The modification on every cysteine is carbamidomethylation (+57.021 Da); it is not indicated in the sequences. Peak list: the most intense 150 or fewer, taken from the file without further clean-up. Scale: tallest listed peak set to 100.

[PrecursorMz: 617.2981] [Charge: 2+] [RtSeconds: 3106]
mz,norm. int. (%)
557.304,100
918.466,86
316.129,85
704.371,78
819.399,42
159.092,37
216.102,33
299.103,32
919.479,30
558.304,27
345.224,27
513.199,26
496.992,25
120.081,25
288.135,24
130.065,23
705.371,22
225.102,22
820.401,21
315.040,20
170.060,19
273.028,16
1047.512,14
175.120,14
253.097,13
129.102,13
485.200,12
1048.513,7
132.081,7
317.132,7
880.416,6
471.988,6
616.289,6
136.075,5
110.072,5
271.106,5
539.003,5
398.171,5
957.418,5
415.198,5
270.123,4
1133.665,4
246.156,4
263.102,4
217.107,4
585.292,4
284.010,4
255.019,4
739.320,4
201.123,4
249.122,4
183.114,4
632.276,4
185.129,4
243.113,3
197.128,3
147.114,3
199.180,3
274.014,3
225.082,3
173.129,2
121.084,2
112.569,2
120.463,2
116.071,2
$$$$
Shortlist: {"WEVDFPDVAR": 0.99}
Mods: none | Precursor mass error: -0.8 ppm | Matched intensity: 60% | Backbone bonds with an ion: 8 of 9 | Source protein: tRNA wybutosine-synthesizing protein 4 (LCMT2, O60294) | Residues: 111-120 | Taxon: Homo sapiens | Order taken from the database: P6-D7
Fragment annotation:
120.081 immonium F
121.084 immonium F M+1
159.092 immonium W
175.120 y1
246.156 y2
263.102 int(DF)
288.135 a2
316.129 b2
317.132 b2 M+1
345.224 y3
415.198 b3
557.304 y5
558.304 y5 M+1
704.371 y6
705.371 y6 M+1
819.399 y7
820.401 y7 M+1
918.466 y8
1047.512 y9
1048.513 y9 M+1

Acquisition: Sample: Homo sapiens. Precursors were fragmented using HCD.